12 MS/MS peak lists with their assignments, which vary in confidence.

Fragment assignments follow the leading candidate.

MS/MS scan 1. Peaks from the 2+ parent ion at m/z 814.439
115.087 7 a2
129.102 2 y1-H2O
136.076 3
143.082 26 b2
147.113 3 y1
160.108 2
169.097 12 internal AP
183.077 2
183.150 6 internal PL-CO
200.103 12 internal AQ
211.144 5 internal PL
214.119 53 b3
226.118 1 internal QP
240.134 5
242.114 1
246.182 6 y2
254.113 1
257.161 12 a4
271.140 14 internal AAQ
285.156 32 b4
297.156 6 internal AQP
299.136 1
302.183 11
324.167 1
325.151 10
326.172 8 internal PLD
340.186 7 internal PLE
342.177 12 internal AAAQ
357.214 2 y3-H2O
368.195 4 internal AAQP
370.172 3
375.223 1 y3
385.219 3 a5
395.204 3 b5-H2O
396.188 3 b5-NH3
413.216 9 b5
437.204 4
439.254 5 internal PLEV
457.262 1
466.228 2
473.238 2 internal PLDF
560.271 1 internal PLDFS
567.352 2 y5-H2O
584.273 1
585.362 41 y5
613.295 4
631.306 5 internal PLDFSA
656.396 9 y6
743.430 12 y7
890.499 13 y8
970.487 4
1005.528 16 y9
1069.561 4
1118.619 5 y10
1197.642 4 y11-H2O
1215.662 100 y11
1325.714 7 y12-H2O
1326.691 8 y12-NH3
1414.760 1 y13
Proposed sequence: AAAAQPLDFSAPLEVK
Match probability: 99%
Mods: none
Molecular formula: C74H118N18O23
From protein: Eukaryotic translation initiation factor 3 subunit L (BJF96_g1567, A0A2J8ESZ6)
Specificity: one end was not made by the enzyme

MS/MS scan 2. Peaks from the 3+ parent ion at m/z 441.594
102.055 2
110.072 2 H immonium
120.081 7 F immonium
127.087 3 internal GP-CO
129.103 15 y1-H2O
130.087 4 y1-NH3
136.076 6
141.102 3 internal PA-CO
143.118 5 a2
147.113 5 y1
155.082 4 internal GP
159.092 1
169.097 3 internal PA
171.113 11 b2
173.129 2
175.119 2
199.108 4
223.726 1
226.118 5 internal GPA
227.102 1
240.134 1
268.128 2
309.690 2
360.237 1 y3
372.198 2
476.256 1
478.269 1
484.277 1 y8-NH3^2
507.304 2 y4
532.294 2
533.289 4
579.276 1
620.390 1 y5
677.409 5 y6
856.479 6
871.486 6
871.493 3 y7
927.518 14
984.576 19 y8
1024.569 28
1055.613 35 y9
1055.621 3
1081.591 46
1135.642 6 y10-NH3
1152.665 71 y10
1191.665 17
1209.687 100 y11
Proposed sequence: IGPALH[+57.0215]GLFGRK
Match probability: 90%
Mods: carbamidomethylation on H6
Molecular formula: C61H99N19O14
From protein: Cytochrome c (BJF96_g4246, A0A2J8FGF0)

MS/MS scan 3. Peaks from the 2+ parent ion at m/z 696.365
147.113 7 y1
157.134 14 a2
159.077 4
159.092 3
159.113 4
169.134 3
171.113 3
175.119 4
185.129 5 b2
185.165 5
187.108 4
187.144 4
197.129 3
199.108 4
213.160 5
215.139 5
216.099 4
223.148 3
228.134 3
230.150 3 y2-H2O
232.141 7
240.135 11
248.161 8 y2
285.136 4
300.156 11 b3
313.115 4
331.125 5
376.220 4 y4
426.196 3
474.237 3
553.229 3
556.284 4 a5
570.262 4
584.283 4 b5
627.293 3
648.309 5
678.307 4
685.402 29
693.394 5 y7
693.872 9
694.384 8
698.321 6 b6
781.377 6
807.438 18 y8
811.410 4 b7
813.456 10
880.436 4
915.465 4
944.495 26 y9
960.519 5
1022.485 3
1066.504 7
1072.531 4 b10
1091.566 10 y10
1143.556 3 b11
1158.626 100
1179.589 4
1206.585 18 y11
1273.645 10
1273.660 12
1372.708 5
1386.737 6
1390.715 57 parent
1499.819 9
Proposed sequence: AIDFHNLGFGATK with an M+1 precursor
Match probability: 90%
Mods: none
Molecular formula: C64H95N17O18

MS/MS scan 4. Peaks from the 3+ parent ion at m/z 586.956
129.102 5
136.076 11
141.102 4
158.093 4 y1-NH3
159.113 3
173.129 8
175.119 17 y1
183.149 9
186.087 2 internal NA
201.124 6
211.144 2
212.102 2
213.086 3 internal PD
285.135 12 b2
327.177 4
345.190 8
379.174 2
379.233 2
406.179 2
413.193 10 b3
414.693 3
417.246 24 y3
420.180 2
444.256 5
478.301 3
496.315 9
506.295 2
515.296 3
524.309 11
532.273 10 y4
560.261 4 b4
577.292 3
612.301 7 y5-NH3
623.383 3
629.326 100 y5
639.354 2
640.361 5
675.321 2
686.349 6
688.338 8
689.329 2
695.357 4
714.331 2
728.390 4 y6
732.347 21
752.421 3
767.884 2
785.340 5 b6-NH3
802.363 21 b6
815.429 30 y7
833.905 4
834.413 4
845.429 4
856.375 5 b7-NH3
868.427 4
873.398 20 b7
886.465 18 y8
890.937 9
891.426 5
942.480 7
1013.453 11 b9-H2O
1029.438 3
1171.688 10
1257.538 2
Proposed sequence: FHQFQNAASVPDLER
Match probability: 99%
Mods: none
Molecular formula: C78H115N23O24
Specificity: one end was not made by the enzyme

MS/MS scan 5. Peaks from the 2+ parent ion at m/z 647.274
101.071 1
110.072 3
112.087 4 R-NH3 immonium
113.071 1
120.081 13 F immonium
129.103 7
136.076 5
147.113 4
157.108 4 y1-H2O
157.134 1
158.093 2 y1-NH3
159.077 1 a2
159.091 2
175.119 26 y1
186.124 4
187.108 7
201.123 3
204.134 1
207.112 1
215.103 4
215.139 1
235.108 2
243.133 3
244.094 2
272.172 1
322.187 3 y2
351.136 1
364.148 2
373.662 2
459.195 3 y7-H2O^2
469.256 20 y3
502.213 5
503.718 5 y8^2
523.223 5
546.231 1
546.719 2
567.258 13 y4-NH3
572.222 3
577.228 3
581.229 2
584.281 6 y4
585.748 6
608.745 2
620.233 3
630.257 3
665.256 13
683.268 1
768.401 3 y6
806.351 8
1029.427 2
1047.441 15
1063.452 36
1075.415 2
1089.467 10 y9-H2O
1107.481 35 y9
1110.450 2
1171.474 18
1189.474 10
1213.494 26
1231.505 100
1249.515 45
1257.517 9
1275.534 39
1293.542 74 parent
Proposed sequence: ADTAEALDFFR with a calcium ion in place of two protons (+37.947 Da); the site is not settled
Match probability: 90%
From protein: alcohol dehydrogenase (BJF96_g4110, A0A2J8CIU0)

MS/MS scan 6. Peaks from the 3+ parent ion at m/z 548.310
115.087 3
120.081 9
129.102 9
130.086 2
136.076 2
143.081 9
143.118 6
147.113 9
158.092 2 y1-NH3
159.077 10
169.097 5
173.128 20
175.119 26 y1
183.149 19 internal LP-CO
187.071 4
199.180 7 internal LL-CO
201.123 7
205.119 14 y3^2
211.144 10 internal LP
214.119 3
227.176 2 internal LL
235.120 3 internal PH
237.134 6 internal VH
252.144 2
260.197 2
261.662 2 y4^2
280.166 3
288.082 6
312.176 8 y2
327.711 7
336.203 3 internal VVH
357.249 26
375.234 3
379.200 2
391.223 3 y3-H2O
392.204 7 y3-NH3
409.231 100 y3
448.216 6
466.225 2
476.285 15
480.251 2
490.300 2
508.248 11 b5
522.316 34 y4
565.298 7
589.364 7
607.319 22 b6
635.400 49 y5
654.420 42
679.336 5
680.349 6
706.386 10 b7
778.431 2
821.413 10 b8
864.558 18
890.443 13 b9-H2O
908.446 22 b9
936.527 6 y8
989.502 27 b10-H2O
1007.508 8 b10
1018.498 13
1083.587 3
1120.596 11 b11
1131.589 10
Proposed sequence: N[+0.9840]GVVHVVDSVLLPHR with an M+1 precursor
Match probability: 75%

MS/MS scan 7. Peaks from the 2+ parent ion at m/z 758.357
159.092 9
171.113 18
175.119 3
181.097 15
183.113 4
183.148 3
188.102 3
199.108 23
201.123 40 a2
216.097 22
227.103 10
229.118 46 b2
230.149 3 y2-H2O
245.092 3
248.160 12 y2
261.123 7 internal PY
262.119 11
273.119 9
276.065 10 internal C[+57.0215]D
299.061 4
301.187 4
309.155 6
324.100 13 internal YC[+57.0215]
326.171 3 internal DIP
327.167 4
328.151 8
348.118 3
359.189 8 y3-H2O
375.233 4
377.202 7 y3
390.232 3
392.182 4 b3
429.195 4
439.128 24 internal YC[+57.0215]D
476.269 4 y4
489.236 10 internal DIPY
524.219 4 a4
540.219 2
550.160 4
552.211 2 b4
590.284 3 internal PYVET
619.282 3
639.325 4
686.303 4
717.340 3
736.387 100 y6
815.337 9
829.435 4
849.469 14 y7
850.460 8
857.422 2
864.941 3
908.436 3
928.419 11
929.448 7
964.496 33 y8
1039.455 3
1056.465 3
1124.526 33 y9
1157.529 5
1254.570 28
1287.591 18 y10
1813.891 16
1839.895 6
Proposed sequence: VEYC[+57.0215]DIPYVETK
Match probability: 99%
Mods: carbamidomethylation on C4
Molecular formula: C68H102N14O23S
From protein: Peptide hydrolase (BJF96_g2370, A0A366PI65)
Specificity: one end was not made by the enzyme

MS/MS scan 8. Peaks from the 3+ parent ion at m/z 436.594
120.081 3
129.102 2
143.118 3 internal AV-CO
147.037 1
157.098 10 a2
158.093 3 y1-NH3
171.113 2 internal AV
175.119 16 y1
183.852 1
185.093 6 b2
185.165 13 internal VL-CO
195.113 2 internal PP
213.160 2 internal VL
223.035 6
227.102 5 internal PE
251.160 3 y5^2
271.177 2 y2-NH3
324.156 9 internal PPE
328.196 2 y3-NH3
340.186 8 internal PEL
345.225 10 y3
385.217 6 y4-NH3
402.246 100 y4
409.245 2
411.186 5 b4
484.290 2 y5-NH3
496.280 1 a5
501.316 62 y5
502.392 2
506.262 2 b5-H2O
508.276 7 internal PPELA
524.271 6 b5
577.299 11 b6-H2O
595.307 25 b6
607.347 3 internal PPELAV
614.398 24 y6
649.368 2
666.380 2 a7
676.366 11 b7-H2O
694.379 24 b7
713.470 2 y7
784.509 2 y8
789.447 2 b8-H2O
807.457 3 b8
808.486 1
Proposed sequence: SPPELAVLVGGLR
Match probability: 99%
Mods: none
Molecular formula: C59H102N16O17
From protein: Catalase-peroxidase (katG, A0AA44WD45)
Specificity: one end was not made by the enzyme

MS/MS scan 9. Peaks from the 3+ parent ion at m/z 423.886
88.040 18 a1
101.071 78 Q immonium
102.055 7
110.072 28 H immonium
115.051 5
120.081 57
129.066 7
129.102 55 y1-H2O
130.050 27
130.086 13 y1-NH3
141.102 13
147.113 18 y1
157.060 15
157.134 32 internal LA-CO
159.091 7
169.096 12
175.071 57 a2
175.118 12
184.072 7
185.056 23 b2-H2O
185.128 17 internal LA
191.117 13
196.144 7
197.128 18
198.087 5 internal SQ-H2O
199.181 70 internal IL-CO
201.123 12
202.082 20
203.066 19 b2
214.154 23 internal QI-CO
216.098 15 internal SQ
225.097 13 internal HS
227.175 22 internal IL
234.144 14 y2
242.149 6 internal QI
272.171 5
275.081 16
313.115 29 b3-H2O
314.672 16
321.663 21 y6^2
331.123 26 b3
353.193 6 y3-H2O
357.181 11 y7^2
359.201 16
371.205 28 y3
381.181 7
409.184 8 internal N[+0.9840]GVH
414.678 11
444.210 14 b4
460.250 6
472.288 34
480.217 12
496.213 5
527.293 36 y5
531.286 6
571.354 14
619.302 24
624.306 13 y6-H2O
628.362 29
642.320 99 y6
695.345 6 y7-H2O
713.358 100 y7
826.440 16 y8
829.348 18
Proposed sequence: DSQILAN[+0.9840]GVHSK
Match probability: 99%
Mods: deamidation on N7
Molecular formula: C53H88N16O20
From protein: 40S ribosomal protein S18 (BJF96_g1810, A0A2J8EQ20)

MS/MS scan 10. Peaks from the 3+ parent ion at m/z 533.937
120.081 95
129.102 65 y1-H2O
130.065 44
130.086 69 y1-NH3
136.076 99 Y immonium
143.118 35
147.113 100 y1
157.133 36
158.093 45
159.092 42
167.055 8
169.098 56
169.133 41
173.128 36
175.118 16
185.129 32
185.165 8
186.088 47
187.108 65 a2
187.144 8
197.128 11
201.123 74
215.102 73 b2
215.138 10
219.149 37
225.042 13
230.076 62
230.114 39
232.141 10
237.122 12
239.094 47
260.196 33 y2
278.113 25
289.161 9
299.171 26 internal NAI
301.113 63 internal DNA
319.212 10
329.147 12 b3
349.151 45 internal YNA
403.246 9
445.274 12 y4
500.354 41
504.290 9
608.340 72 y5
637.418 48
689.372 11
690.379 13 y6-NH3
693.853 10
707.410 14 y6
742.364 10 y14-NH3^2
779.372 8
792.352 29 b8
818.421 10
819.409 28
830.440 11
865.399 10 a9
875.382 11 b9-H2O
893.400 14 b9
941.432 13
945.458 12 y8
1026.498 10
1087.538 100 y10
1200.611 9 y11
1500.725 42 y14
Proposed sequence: VDNAIAADTVYNAIK and a sodium ion in place of a proton (+21.982 Da), position not fixed by the fragments
Match probability: 90%
From protein: NADP-dependent oxidoreductase domain-containing protein (BJF96_g1088, A0A2J8CTC6)

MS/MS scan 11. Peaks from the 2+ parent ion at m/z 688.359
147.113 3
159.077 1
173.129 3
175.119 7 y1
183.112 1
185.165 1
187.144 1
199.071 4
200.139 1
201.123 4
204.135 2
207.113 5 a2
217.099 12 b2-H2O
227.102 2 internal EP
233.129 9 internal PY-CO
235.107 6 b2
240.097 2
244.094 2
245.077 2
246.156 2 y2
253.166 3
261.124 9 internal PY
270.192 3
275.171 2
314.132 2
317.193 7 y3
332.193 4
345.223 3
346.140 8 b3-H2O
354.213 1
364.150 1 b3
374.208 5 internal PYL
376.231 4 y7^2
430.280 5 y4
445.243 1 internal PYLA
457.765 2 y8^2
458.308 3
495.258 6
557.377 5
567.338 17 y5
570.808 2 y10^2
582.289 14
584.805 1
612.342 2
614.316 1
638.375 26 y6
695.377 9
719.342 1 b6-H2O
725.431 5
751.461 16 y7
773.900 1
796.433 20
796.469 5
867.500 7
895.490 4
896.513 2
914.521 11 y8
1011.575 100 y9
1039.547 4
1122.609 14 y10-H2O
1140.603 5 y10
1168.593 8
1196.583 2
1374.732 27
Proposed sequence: FSEPYLAHIAAR with an M+1 precursor
Match probability: 90%
Mods: none
Molecular formula: C64H95N17O17

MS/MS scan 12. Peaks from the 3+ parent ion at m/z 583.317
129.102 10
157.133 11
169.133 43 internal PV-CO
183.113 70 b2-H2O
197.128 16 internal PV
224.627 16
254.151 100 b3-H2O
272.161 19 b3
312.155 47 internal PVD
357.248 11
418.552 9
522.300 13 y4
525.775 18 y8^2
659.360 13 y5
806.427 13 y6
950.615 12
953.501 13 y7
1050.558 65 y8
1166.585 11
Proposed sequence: LSAIPVDPFFHAYLR with an M+2 precursor
Match probability: 90%
Mods: none
Molecular formula: C85H124N20O20

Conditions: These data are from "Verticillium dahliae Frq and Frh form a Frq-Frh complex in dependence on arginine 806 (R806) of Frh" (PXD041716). The sample originates from Verticillium dahliae JR2. The sample was digested using trypsin. Instrument | Q Exactive HF. Where isotope peaks gave a fragment's charge, it was converted to its singly charged m/z.